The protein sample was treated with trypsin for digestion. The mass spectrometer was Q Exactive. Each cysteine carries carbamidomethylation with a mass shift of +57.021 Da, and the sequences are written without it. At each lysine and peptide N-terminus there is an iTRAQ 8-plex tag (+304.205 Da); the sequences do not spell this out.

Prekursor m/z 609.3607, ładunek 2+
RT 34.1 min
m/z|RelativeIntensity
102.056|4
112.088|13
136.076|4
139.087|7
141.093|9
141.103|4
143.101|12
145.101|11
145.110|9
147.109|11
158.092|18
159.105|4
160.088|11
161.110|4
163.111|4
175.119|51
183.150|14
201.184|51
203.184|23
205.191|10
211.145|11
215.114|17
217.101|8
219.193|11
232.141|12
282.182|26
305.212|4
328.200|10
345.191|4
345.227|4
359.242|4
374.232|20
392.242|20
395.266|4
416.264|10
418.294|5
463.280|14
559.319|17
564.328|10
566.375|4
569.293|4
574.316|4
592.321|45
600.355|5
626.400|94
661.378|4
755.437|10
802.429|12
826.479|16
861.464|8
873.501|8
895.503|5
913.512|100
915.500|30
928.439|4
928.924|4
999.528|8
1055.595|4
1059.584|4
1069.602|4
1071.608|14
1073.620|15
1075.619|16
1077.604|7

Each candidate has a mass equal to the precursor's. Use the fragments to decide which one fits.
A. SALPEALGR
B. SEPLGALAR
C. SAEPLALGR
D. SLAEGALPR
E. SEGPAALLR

C fits best. Matching b and y ions: 9 for A, 4 for B, 11 for C, 3 for D and 3 for E.

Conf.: 99%
Peak assignments:
175.119 y1
232.141 y2
345.227 y3
416.264 y4
626.400 y6
755.437 y7
826.479 y8
392.242 b1
463.280 b2
592.321 b3
873.501 b6
158.092 y1-17
215.114 y2-17
328.200 y3-17
574.316 b3-18
564.328 a3
600.355 precursor-18(2+)
282.182 int PLA
395.266 int PLAL
102.056 imm(E)
112.088 imm(R-17)
305.212 whole tag